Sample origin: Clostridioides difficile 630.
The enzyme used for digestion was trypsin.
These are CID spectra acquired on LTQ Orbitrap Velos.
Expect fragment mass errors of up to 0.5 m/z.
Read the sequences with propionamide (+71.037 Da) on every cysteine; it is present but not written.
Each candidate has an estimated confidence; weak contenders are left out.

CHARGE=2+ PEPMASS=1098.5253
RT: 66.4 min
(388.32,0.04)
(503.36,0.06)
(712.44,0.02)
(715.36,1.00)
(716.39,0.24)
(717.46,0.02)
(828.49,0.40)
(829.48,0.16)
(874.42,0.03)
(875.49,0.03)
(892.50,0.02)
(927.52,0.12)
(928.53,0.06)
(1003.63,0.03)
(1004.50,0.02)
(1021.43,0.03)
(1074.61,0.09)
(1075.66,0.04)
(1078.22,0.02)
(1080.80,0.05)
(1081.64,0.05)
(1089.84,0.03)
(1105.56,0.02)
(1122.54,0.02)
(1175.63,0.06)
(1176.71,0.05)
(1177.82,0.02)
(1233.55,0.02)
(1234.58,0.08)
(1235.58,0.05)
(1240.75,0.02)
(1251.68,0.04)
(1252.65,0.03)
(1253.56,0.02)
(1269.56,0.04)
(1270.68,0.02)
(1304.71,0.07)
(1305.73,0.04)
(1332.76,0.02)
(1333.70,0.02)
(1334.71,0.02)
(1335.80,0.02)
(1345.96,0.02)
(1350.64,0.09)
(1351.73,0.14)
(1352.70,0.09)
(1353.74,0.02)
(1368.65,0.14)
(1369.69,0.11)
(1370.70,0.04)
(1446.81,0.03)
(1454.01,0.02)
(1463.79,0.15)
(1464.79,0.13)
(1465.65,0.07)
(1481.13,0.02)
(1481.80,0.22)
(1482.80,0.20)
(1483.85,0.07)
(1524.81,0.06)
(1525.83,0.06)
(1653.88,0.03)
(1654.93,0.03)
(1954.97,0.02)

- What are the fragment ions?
  y4 (388.32), y5 (503.36), y7 (715.36), y8 (828.49), y9 (927.52), y10 (1074.61), y11 (1175.63), y12 (1304.71), y14 (1524.81), y15 (1653.88), y18 (1954.97), b8 (892.50), b9 (1021.43), b10 (1122.54), b11 (1269.56), b12 (1368.65), b13 (1481.80), b7-NH3 (712.44), b8-H2O (874.42), b8-NH3 (875.49), b9-H2O (1003.63), b10-NH3 (1105.56), b11-H2O (1251.68), b12-H2O (1350.64), b12-NH3 (1351.73), b13-H2O (1463.79), y7 M+1 (716.39), y8 M+1 (829.48), y9 M+1 (928.53), y10 M+1 (1075.66), y11 M+1 (1176.71), b11 M+1 (1270.68), y12 M+1 (1305.73), b12-NH3 M+1 (1352.70), b12 M+1 (1369.69), b13-H2O M+1 (1464.79), b13 M+1 (1482.80), y14 M+1 (1525.83), y15 M+1 (1654.93)

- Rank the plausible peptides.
  - QLATEEGYETFVIPDDVGGR, very high

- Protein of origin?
  Glucose-6-phosphate isomerase (pgi, Q180C9), residues 188 to 207.

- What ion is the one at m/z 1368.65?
  m/z 1368.65 is assigned as b12, that is, the first 12 residues (QLATEEGYETFV), charge 1+.